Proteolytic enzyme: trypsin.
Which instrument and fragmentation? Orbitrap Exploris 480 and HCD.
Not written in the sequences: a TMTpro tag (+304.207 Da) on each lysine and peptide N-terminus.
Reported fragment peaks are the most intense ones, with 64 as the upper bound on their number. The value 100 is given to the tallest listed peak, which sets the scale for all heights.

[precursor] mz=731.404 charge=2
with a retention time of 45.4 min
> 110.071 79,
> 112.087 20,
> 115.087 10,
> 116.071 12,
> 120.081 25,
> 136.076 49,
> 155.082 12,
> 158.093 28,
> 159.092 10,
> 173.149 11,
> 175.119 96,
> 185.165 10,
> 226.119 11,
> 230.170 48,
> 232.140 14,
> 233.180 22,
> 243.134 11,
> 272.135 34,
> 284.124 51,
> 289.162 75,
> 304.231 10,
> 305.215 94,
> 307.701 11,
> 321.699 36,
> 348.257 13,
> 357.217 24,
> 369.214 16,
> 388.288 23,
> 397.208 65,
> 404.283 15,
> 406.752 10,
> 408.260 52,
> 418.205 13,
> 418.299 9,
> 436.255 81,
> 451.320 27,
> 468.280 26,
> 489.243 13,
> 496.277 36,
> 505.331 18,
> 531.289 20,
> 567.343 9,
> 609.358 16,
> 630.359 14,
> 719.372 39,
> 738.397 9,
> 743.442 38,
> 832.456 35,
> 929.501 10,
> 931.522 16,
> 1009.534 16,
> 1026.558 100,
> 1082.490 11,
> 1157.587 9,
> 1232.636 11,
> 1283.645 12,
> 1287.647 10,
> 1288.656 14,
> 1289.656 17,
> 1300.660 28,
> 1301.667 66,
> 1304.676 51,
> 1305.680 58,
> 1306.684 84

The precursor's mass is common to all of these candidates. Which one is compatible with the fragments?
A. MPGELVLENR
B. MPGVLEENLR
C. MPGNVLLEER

The answer is A, MPGELVLENR. b and y ions with a match: 12 for A, 6 for B and 4 for C.

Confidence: 0.99
Ions assigned: immonium R-NH3 = 112.087 | y1-NH3 = 158.093 | y1 = 175.119 | y2-NH3 = 272.135 | PGE internal = 284.124 | y2 = 289.162 | cleaved tag = 305.215 | PGEL internal = 397.208 | a1 = 408.260 | y3 = 418.205 | b1 = 436.255 | PGELV internal = 496.277 | y4 = 531.289 | PGELVL internal = 609.358 | y5 = 630.359 | b4 = 719.372 | y6 = 743.442 | b5 = 832.456 | y8 = 929.501 | b6 = 931.522 | y9-NH3 = 1009.534 | y9 = 1026.558